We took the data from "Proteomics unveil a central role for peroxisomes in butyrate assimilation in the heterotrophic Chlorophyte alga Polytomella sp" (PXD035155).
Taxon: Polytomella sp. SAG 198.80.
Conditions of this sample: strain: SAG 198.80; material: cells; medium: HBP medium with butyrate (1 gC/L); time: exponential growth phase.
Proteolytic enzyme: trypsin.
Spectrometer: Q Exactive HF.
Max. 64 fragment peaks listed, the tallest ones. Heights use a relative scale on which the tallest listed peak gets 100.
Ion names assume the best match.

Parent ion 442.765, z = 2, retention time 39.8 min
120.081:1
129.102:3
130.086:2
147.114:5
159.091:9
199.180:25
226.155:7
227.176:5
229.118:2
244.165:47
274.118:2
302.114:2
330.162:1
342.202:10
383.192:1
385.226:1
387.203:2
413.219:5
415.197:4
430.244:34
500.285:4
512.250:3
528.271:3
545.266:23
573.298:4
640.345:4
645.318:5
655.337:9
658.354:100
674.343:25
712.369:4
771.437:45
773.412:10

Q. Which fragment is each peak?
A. {"147.11": "y1 +K", "244.17": "y2 +P", "430.24": "y3 +W", "545.27": "y4 +D", "658.35": "y5 +L", "771.44": "y6 +L", "227.18": "b2 +LL", "129.10": "y1-H2O", "130.09": "y1-NH3", "226.16": "y2-H2O", "413.22": "y3-NH3", "640.35": "y5-H2O", "199.18": "a2", "229.12": "LD internal", "274.12": "DW-CO internal", "302.11": "DW internal", "342.20": "LLD internal", "415.20": "LDW internal", "512.25": "LDWP internal", "159.09": "W immonium"}

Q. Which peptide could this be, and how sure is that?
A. LLLDWPK
Assignment confidence: almost certain

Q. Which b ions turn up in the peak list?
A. b2.

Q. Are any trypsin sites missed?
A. Missed cleavages: none.

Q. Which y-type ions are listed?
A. y1, y2, y3, y4, y5 and y6.